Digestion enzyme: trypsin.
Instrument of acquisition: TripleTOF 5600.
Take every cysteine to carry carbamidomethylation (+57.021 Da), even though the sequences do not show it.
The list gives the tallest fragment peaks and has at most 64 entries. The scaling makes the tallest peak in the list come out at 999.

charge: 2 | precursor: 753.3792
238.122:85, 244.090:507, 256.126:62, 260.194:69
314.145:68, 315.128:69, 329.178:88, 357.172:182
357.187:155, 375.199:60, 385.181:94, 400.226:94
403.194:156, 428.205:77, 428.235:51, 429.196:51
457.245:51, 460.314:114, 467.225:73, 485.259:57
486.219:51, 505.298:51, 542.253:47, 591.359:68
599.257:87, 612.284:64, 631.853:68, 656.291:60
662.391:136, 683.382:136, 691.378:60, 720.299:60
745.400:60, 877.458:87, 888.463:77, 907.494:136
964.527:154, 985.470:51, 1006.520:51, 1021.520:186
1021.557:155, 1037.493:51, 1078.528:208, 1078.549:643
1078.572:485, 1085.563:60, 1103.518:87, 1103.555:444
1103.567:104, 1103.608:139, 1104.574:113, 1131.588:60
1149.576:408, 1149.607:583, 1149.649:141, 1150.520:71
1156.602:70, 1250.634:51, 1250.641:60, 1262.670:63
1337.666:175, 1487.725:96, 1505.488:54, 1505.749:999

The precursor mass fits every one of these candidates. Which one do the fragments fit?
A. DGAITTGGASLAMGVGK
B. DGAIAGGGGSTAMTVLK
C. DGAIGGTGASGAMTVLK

B fits best. Match counts for b and y ions: 5 for A, 15 for B and 9 for C.

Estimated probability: 0.90
Peak annotations: b3 (244.090), y2 (260.194), a4 (329.178), b4 (357.172), b5 (428.205), y4 (460.314), b6-18 (467.225), b7 (542.253), y5 (591.359), y14(2+) (631.853), b9 (656.291), y6 (662.391), y9 (907.494), y10 (964.527), y11 (1021.520), y12 (1078.549), y13-18 (1131.588), y13 (1149.607), y14 (1262.670), prec (1505.749)
Probably co-isolated: APSFPESVADGTISK (2+, m/z 753.38): b3 (256.126), b4 (403.194), y5 (505.298), y9 (877.458), y11 (1103.555)